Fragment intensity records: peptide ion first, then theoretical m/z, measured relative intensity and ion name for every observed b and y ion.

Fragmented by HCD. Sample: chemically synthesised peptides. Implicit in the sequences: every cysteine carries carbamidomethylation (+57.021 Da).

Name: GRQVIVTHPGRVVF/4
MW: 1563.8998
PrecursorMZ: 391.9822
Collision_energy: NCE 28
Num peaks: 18
166.086 16 y1
171.598 2 b3(2+)
214.130 15 b2
221.132 1 b4(2+)
337.703 7 y6(2+)
342.188 48 b3
406.232 34 y7(2+)
441.257 71 b4
451.266 2 y12(3+)
456.756 16 y8(2+)
506.290 50 y9(2+)
554.341 7 b5
562.832 20 y10(2+)
577.346 4 y5
674.398 100 y6
676.396 5 y12(2+)
811.457 10 y7
912.505 6 y8

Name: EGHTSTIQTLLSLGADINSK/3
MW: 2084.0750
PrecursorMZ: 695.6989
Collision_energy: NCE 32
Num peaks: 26
147.113 5 y1
234.145 7 y2
324.130 2 b3
348.188 20 y3
425.178 3 b4
427.704 9 b8(2+)
452.740 2 y9(2+)
461.272 15 y4
478.228 27 b9(2+)
534.770 9 b10(2+)
576.299 11 y5
591.312 5 b11(2+)
613.258 7 b6
634.828 3 b12(2+)
647.336 16 y6
704.357 100 y7
726.342 16 b7
817.441 22 y8
854.400 15 b8
904.473 52 y9
955.448 24 b9
1017.557 25 y10
1068.532 12 b10
1130.642 2 y11
1181.616 2 b11
1231.689 2 y12

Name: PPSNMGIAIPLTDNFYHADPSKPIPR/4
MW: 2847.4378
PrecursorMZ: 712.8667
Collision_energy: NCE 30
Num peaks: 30
175.119 3 y1
272.172 6 y2
282.145 2 b3
396.188 5 b4
397.748 20 y7(2+)
482.309 29 y4
527.228 6 b5
559.309 8 y10(2+)
584.250 17 b6
586.625 2 y15(3+)
610.404 2 y5
624.320 2 y16(3+)
640.841 6 y11(2+)
656.671 50 y17(3+)
697.334 36 b7
714.375 4 y12(2+)
768.371 100 b8
771.397 18 y13(2+)
794.488 60 y7
828.910 13 y14(2+)
879.434 49 y15(2+)
881.455 58 b9
909.515 8 y8
935.976 19 y16(2+)
980.552 11 y9
984.502 95 y17(2+)
1027.986 5 b19(2+)
1041.044 2 y18(2+)
1117.611 10 y10
1280.675 4 y11

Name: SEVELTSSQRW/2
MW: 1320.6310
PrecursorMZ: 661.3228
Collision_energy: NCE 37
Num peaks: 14
205.097 3 y1
217.082 100 b2
316.150 23 b3
361.198 6 y2
445.193 11 b4
489.257 6 y3
558.277 1 b5
576.289 15 y4
663.321 38 y5
746.357 4 b7
764.369 73 y6
877.453 53 y7
1006.495 46 y8
1105.564 17 y9